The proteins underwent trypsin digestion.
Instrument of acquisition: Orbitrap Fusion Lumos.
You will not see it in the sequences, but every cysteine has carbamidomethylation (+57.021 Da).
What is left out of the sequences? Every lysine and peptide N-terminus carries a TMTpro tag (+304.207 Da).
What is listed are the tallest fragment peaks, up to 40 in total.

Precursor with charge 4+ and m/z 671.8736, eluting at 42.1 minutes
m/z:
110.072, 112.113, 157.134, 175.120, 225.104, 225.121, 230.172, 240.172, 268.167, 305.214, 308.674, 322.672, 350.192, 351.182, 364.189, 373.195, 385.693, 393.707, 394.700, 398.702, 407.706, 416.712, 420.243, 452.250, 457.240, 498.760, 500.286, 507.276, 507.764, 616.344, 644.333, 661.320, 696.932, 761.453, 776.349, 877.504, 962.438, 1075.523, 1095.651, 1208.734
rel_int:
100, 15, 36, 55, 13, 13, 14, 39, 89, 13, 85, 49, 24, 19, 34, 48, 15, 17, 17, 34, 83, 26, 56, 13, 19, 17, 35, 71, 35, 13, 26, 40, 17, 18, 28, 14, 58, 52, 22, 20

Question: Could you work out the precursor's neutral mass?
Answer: The value is 2683.465 Da, the product of (m/z − 1.00728) and 4.

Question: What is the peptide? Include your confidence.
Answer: DSHTSVTMEALLYKPIDR [99%]

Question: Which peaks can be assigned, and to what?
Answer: y1 at 175.12, y4 at 500.29, y6 at 1095.65, y7 at 1208.73, y9++ at 696.93, y10++ at 761.45, y12++ at 877.50, b1 at 420.24, b2 at 507.28, b3 at 644.33, b3++ at 322.67, b4++ at 373.20, b5++ at 416.71, b4-H2O++ at 364.19, b5-H2O++ at 407.71, b6-H2O++ at 457.24, b7-H2O++ at 507.76, a3 at 616.34, Imm-H at 110.07, whole tag at 305.21

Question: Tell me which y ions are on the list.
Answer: y1, y4, y6, y7, y9, y10 and y12.